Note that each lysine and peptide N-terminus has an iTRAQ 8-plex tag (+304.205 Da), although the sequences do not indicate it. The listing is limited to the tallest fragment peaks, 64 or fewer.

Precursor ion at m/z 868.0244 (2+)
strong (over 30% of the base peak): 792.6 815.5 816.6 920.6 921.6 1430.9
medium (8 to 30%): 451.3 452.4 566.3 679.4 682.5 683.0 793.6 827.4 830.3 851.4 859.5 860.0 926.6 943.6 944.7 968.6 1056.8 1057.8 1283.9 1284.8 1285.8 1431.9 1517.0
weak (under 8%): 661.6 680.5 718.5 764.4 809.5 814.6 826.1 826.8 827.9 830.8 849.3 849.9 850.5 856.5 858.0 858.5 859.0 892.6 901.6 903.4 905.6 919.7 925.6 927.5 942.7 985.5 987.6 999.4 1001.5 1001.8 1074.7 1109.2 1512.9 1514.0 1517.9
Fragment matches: y1 +K 451.3 | y4 +GPI 718.5 | y5 +P 815.5 | y6 +Q 943.6 | y7 +I 1056.8 | y9 +NI 1283.9 | b1 +F 452.4 | b2 +N 566.3 | b3 +I 679.4 | b4 +I 792.6 | b5 +Q 920.6 | b7 +PG 1074.7 | b9 +PI 1284.8 | y6-H2O 925.6 | y6-NH3 926.6 | a5 892.6 | b3 isotope 680.5 | b4 isotope 793.6 | y5 isotope 816.6 | b5 isotope 921.6 | y6-NH3 isotope 927.5 | y7 isotope 1057.8 | b9 isotope 1285.8
Possible peptides:
* FNIIQPGPIK - secure, 99%
Mods: only the fixed ones
Chemical formula: C68[13C]14H135N19[15N]2O19
Calculated mass: 1734.0653 Da
Mass error: -17.9 ppm
Explained intensity: 62%
Backbone bonds with an ion: 8 of 9
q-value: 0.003
Protein: 2,4-dienoyl-CoA reductase [(3E)-enoyl-CoA-producing], mitochondrial (Decr1, Q64591)
Location: 235-244
Precursor neutral mass: 1734.034 Da

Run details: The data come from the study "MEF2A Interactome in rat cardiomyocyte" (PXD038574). Species of origin: Rattus norvegicus. The sample: strain: Sprague Dawley; material: primary neonatal cardiomyocytes; treatment: anti-Flag immunoprecipitation; medium: DMEM/F12 with 10% fetal bovine serum; mixed conditions: 3 Flag-MEF2A transfected and 3 non-transfected control IPs. Protease used: trypsin. The peptide ions were fragmented by CID; the mass spectrometer was Orbitrap Fusion. The fragment scans are low resolution (about ±0.5 m/z).